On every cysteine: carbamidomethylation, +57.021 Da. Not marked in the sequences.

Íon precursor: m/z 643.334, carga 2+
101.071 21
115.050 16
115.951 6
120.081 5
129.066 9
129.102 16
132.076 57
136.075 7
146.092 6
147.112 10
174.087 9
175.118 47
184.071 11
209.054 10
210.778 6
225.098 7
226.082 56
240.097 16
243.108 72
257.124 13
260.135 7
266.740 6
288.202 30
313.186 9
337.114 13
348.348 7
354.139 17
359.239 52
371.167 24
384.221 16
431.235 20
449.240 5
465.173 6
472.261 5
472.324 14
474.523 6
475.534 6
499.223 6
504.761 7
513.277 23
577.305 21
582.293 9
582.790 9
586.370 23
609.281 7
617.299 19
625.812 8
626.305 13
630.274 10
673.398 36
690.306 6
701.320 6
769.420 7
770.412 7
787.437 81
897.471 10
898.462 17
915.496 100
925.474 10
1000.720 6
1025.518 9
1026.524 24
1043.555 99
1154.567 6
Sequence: NQQQNSNLALR, secure
Modifications: none; Elemental formula: C51H88N20O19; Cleavages seen: 9 of 10; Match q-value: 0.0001; Neutral mass: 1284.653 Da; Order taken from the database: N1-Q2
Labelled peaks: Q immonium 101.071 | y1 175.118 | b2-H2O 225.098 | b2-NH3 226.082 | b2 243.108 | internal QQ 257.124 | y2 288.202 | b3-NH3 354.139 | y3 359.239 | b3 371.167 | y4 472.324 | b4 499.223 | y9-H2O^2 513.277 | y10-H2O^2 577.305 | y5 586.370 | y6 673.398 | y7-NH3 770.412 | y7 787.437 | y8 915.496 | y9-NH3 1026.524 | y9 1043.555

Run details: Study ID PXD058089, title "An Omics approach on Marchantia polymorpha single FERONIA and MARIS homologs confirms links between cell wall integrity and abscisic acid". The sample was taken from Marchantia polymorpha. Sample conditions: run type: fraction series; material: thallus with rhizoids; pooled conditions: Tak-1, Tak-2, Mpfer-1, Mpmri-1; extract: strong cation exchange fractionation; fraction: SCX fraction 6. Digested with trypsin. Instrument: Q Exactive Plus; fragmentation: HCD.